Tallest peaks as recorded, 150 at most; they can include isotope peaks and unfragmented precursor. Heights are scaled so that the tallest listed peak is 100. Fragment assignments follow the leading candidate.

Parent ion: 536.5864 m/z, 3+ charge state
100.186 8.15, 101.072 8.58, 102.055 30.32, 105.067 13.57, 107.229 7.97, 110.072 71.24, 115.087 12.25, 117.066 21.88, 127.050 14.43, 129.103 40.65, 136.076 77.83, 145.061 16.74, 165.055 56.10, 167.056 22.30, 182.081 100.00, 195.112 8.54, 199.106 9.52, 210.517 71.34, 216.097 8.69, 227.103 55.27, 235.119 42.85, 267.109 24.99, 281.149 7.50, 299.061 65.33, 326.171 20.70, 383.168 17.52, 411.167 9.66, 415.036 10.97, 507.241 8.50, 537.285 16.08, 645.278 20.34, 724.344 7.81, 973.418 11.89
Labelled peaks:
Imm-Q: 101.072
Imm-E: 102.055
Imm-H: 110.072
a2: 117.066
b2-H2O: 127.050
Imm-Y: 136.076
b2: 145.061
y1: 182.081
y2: 281.149
internal PEV: 326.171
a4: 383.168
b4: 411.167
y4: 507.241
b6: 645.278
b9: 973.418
Peptide call: GSEHPHEAQKPEVY (99%)
Elemental formula: C70H102N20O24; Monoisotopic mass: 1606.7376 Da; Error: -0.1 ppm; Share of listed intensity explained: 48%; Cleavages seen: 7 of 13; Organism: Bacillus subtilis; Neutral mass: 1606.737 Da; Termini: one end was not made by the enzyme; Residues whose order the peaks leave open: G1-S2, E3-H4, P5-H6, E7-Q9, P11-E12

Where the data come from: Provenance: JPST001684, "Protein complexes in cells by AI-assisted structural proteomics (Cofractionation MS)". In terms of species, the sample is from Bacillus subtilis subsp. subtilis str. 168. The sample: strain: 168. Enzyme: trypsin. Data were collected on Q Exactive.